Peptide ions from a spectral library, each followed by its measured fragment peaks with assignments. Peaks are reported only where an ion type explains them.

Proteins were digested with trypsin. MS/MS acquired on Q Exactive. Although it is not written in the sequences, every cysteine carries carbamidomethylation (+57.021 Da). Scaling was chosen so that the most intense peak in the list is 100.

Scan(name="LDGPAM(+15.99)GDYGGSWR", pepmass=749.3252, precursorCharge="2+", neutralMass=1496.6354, mz_array=[155.082, 159.091, 169.096, 175.119, 226.119, 229.116, 270.108, 286.140, 316.133, 341.145, 361.198, 373.154, 436.214, 488.181, 505.252, 537.268, 562.273, 725.336, 840.363, 897.385, 980.422, 1044.421, 1051.460, 1115.457, 1148.511, 1205.533, 1212.510, 1269.531], intensity_array=[15, 5, 8, 16, 11, 5, 7, 4, 4, 6, 5, 5, 4, 6, 7, 6, 29, 61, 16, 100, 45, 35, 24, 16, 13, 20, 29, 15], annotation=["int GP", "imm. W", "int PA", "y1", "int GPA", "b2", "int DGP", "b3", "int PAM(+15.99)", "int DGPA", "y2", "int GPAM(+15.99)", "b5-H2O", "int PAM(+15.99)GD", "y4", "b6-CH4SO", "y5", "y6", "y7", "y8", "y9-CH4SO", "y9", "y10-CH4SO", "y10", "y11-CH4SO", "y12-CH4SO", "y11", "y12"])
Confidence: very high, 99%

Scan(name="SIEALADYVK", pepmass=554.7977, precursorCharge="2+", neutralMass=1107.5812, mz_array=[84.081, 86.097, 102.055, 129.102, 130.085, 136.076, 173.128, 201.123, 300.156, 330.166, 350.134, 409.244, 524.272, 595.310, 708.392, 779.429, 908.472], intensity_array=[22, 78, 7, 16, 8, 16, 100, 21, 4, 5, 4, 7, 7, 12, 6, 8, 14], annotation=["imm. K-NH3", "imm. L/I", "imm. E", "y1-H2O", "y1-NH3", "imm. Y", "a2", "b2", "int LAD", "b3", "int ADY", "y3", "y4", "y5", "y6", "y7", "y8"])
Confidence: very high, 99%

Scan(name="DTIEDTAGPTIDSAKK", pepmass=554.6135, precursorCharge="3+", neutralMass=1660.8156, mz_array=[130.087, 189.087, 199.072, 217.082, 257.197, 312.155, 433.277, 548.304, 661.388, 762.435, 859.489, 916.509, 987.548, 1088.596, 1203.617, 1314.656], intensity_array=[26, 44, 26, 42, 62, 17, 15, 29, 17, 20, 67, 100, 35, 21, 13, 13], annotation=["y1-NH3", "a2", "b2-H2O", "b2", "y2-H2O", "b3-H2O", "y4", "y5", "y6", "y7", "y8", "y9", "y10", "y11", "y12", "y13-H2O"])
Confidence: very high, 99%

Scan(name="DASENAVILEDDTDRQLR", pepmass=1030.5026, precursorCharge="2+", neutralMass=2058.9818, mz_array=[175.119, 288.203, 402.161, 416.261, 555.335, 571.198, 572.363, 588.227, 670.267, 687.293, 770.426, 783.356, 788.437, 800.378, 885.448, 886.435, 903.463, 964.476, 1001.466, 1130.507, 1243.592, 1260.617, 1356.680, 1373.699, 1472.769, 1543.809, 1657.854, 1873.920, 1885.876, 1944.962, 2059.987], intensity_array=[4, 1, 1, 2, 1, 2, 7, 4, 2, 3, 2, 1, 6, 2, 2, 1, 7, 1, 2, 2, 4, 1, 5, 2, 1, 1, 3, 1, 2, 17, 100], annotation=["y1", "y2", "int ASEN", "y3", "y4-NH3", "b6-NH3", "y4", "b6", "b7-NH3", "b7", "y6-H2O", "b8-NH3", "y6", "b8", "y7-H2O", "y7-NH3", "y7", "y17-NH3^2+", "y8-NH3", "y9-NH3", "y10-NH3", "y10", "y11-NH3", "y11", "y12", "y13", "y14", "y16", "b17", "y17", "precursor"])
Confidence: very high, 99%

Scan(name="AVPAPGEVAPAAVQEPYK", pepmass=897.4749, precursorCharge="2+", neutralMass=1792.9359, mz_array=[136.076, 143.118, 155.081, 169.097, 171.112, 229.118, 240.134, 268.165, 284.125, 286.141, 339.203, 383.192, 407.229, 454.229, 518.262, 551.281, 596.304, 622.319, 664.330, 763.398, 834.434, 1002.526, 1073.563, 1172.629, 1301.679, 1358.703, 1455.749, 1623.838], intensity_array=[4, 5, 6, 17, 4, 6, 5, 8, 30, 4, 5, 20, 12, 23, 4, 5, 10, 7, 8, 4, 6, 100, 38, 15, 5, 10, 56, 4], annotation=["imm. Y", "a2", "int PG", "int PA", "b2", "int EV", "int APA", "b3", "int PGE", "int GEV", "b4", "int PGEV", "y3", "int VQEP", "y4-H2O", "int PAPGEV", "int PAAVQE", "b7", "y5", "y6", "y7", "y9", "y10", "y11", "y12", "y13", "y14", "y16"])
Confidence: very high, 99%